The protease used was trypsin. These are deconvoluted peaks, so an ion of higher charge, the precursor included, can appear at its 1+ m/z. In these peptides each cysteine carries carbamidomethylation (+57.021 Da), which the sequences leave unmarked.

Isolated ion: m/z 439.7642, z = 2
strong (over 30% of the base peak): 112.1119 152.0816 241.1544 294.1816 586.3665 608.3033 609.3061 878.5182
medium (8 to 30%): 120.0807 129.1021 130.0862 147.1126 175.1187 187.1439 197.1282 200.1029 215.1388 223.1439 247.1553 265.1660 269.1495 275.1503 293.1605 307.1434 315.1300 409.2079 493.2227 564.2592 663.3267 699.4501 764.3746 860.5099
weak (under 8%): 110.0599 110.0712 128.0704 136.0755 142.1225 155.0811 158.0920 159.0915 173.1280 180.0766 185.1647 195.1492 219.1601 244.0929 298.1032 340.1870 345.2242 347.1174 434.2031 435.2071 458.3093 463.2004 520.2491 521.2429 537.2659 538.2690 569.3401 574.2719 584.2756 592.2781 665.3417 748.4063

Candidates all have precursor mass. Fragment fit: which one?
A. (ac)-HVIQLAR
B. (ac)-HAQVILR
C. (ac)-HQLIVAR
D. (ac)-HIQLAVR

D, that is, (ac)-HIQLAVR. How many b and y ions does each candidate match? 3 for A, 3 for B, 5 for C and 7 for D.

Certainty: 85%
Peak assignments: 110.0712 is imm H; 152.0816 is a1; 158.0920 is y1-NH3; 175.1187 is y1; 180.0766 is b1; 265.1660 is a2; 275.1503 is b2-H2O; 293.1605 is b2; 345.2242 is y3; 458.3093 is y4; 569.3401 is y5-NH3; 586.3665 is y5; 699.4501 is y6; 878.5182 is precursor